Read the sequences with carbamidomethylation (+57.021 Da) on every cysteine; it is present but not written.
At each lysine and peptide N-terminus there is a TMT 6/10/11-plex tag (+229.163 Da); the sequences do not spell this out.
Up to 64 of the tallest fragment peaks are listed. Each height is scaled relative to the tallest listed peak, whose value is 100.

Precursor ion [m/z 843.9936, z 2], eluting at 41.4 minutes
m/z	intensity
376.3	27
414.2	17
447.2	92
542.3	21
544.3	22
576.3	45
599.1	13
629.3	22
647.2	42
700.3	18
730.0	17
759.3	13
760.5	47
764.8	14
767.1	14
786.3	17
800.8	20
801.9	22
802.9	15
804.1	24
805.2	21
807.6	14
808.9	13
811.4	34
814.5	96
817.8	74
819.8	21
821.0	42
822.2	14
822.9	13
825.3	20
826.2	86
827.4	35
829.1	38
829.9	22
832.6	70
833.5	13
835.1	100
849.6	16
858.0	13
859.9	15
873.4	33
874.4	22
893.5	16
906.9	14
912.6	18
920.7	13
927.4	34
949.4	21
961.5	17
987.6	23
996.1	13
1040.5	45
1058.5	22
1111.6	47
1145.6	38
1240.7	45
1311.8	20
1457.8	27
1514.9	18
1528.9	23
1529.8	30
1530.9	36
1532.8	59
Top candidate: PSQSANLLAEAK - very strong, 99%
Modifications: only the fixed ones
Molecular formula: C68[13C]8H129N17[15N]2O23
Calculated mass: 1685.9718 Da
Precursor error: +0.5 ppm
Bond coverage: 10 of 11
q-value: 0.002
Observed mass: 1685.973 Da
Termini: one end was not made by the enzyme
Order taken from the database: P1-S2
Identified fragments:
  376.3 y1
  447.2 y2
  576.3 y3
  647.2 y4
  760.5 y5
  873.4 y6
  987.6 y7
  1058.5 y8
  1145.6 y9
  414.2 b2
  542.3 b3
  629.3 b4
  700.3 b5
  814.5 b6
  927.4 b7
  1040.5 b8
  1111.6 b9
  1240.7 b10
  1311.8 b11
  835.1 prec-H2O 2+
  874.4 y6 M+1

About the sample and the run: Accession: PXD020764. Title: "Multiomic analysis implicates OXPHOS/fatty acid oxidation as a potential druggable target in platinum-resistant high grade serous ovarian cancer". The sample is from Homo sapiens. The sample: material: cells; health: high grade serous ovarian cancer; extract: acetyl-lysine peptide enrichment (acetylome); multiplexed conditions: cell line pairs (platinum-sensitive and resistant), carboplatin 8 h, 24 h or vehicle, plus bridge channel. Proteolytic enzyme: trypsin. Recorded with CID fragmentation (instrument: Orbitrap Fusion). Expect fragment mass errors of up to 0.5 m/z.